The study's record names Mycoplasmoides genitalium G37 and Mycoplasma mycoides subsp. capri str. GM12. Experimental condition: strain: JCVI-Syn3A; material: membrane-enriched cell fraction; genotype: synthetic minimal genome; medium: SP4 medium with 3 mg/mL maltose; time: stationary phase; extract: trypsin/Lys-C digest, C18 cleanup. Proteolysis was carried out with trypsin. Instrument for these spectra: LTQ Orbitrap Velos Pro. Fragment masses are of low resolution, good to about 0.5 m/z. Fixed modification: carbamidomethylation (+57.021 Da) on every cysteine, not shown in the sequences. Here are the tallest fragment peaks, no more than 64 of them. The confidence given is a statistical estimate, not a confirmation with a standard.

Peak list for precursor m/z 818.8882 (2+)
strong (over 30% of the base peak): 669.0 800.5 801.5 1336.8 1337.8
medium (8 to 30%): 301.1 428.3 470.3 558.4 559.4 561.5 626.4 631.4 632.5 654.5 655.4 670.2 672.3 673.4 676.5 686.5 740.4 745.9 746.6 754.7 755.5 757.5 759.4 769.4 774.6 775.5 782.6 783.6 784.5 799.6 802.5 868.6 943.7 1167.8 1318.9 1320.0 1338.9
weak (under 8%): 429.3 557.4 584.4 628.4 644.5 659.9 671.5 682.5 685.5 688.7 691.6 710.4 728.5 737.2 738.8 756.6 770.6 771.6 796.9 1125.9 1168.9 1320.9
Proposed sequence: YHPDLNKSPDAHDK
Confidence: 0.99
Lower-ranked matches: none
Modifications: none
Precursor mass error: -1.4 ppm
Backbone bonds with an ion: 7 of 13
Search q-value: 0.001
Protein match: Chaperone protein DnaJ (dnaJ, Q6MT07)
Protein positions: 32-45
Observed mass: 1635.762 Da
Peptide ends: one end was not made by the enzyme
Peak labels: 301.1 [b2] | 470.3 [y4] | 584.4 [b10 2+] | 626.4 [b5] | 659.9 [y12-H2O 2+] | 669.0 [y12 2+] | 682.5 [y6] | 728.5 [y13-H2O 2+] | 740.4 [b6] | 745.9 [b13 2+] | 769.4 [y7] | 770.6 [y7 iso1] | 868.6 [b7] | 1336.8 [y12]